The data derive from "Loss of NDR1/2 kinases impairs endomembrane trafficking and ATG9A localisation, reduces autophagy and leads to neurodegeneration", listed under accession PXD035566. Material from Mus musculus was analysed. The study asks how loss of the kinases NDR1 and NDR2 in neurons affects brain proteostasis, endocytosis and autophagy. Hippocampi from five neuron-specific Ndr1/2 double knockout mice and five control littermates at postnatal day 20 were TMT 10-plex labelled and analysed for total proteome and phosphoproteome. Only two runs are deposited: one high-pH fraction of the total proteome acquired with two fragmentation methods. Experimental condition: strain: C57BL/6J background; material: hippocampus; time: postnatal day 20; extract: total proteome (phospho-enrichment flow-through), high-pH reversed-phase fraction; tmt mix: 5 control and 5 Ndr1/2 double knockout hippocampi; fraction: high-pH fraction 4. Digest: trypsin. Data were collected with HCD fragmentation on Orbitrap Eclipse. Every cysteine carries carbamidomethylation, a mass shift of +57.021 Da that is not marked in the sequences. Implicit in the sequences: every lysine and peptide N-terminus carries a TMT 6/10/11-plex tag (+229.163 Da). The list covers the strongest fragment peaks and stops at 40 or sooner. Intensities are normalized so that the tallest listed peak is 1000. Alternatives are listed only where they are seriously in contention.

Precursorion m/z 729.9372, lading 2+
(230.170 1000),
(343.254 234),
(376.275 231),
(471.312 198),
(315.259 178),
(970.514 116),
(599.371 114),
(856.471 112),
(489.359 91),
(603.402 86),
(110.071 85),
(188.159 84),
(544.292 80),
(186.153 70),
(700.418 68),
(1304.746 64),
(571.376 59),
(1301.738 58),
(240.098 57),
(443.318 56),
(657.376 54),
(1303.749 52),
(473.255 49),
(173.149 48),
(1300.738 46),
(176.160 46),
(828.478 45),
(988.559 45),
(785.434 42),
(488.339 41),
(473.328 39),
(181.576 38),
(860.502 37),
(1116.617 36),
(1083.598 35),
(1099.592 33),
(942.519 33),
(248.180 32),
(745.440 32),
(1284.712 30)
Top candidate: LQQEQNLK
Confidence in the match: 0.99
Calculated mass: 1457.8608 Da | Matched intensity: 71% | Backbone bonds with an ion: 6 of 7 | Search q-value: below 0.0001 | Source protein: Coiled-coil domain-containing protein 177 (Ccdc177, Q3UHB8) | Location: 454-461 | Protein's organism: Mus musculus | Precursor neutral mass: 1457.860 Da | Order not fixed by the main ion series: E4-Q5
Marked peaks: {"y1": 376.28, "y2": 489.36, "y3": 603.40, "y5": 860.50, "y6": 988.56, "y7": 1116.62, "b1": 343.25, "b2": 471.31, "b3": 599.37, "b5": 856.47, "b6": 970.51, "b7": 1083.60, "y7-NH3": 1099.59, "a1": 315.26, "a2": 443.32, "a3": 571.38, "a5": 828.48, "a6": 942.52, "intact tag": 230.17}